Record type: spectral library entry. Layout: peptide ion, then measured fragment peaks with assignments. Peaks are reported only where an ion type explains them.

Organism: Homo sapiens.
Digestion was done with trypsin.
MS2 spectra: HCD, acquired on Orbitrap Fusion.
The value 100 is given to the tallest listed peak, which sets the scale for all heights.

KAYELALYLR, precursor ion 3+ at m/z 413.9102
86.097:100.00 = Imm-L/I
136.076:3.83 = Imm-Y
175.119:13.65 = y1
288.204:7.28 = y2
451.268:8.33 = y3
492.250:2.33 = b4
564.354:6.88 = y4
605.333:3.12 = b5
635.391:2.29 = y5
Probability: 0.99

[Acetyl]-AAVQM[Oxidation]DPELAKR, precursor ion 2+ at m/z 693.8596
101.072:11.66 = Imm-Q
175.120:67.54 = y1
185.093:32.88 = b2
215.140:18.43 = internal-EL-28
228.136:12.66 = internal-VQ
243.135:17.52 = internal-EL
256.167:24.49 = a3
284.162:35.91 = b3
391.128:11.98 = internal-QM[Oxidation]D
543.278:14.95 = y9-18^2
543.771:20.14 = y9-17^2
552.282:14.75 = y9^2
601.817:14.57 = y10^2
637.338:12.14 = y11^2
661.864:15.29 = p-64^2
685.347:11.18 = p-17^2
713.433:100.00 = y6
828.462:23.14 = y7
911.496:18.31 = y8-64
975.498:26.95 = y8
1039.558:23.74 = y9-64
1086.531:12.49 = y9-17
1103.558:39.77 = y9
Probability: 0.99

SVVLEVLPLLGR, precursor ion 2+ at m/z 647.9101
102.056:29.27 = Imm-E
159.113:34.69 = a2
169.097:17.33 = b2-18
171.113:13.57 = internal-LG
175.120:54.39 = y1
185.165:29.32 = internal-VL-28
187.108:71.34 = b2
213.160:21.34 = internal-VL
215.139:29.47 = internal-LE-28
243.134:26.78 = internal-LE
286.177:60.89 = b3
342.203:20.74 = internal-VLE
555.362:100.00 = y5
668.449:54.15 = y6
767.518:69.38 = y7
896.557:95.61 = y8
1009.646:78.91 = y9
1108.710:17.42 = y10
Probability: 0.99

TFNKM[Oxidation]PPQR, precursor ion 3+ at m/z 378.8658
84.045:45.63 = Imm-Q-17
84.082:90.80 = Imm-K-17
120.081:100.00 = Imm-F
175.119:22.24 = y1
237.126:15.77 = b4-18^2
258.146:12.94 = y6^3
303.179:23.83 = y2
386.717:11.63 = y6^2
497.275:9.94 = y4
508.754:11.49 = y8-17^2
517.271:10.50 = y8^2
644.325:30.73 = y5
772.426:10.33 = y6
Probability: 0.90

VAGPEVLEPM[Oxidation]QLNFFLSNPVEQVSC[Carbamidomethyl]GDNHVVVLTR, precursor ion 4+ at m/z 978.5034
326.173:22.63 = internal-PEV
373.154:25.24 = internal-PM[Oxidation]Q
389.255:25.60 = y3
454.231:38.92 = b5
488.322:27.63 = y4
553.302:37.38 = b6
587.390:35.49 = y5
600.286:29.15 = internal-PM[Oxidation]QLN
666.387:31.21 = b7
747.350:28.23 = internal-PM[Oxidation]QLNF
795.428:77.21 = b8
856.927:25.77 = y15^2
937.569:19.79 = y8
946.481:17.92 = y17-17^2
954.987:100.00 = y17^2
1012.004:24.20 = y18^2
1012.514:36.46 = y18^2 isotope
1039.514:24.40 = b10
1055.527:38.18 = y19^2
1109.603:28.53 = y10
1112.075:22.12 = y20^2
1112.572:37.58 = y20^2 isotope
1167.578:25.01 = b11
1185.605:29.27 = y21^2
1269.641:29.70 = y11
1356.675:91.72 = y12
1455.743:30.18 = y13
1583.810:25.26 = y14
1712.846:22.37 = y15
Probability: 0.99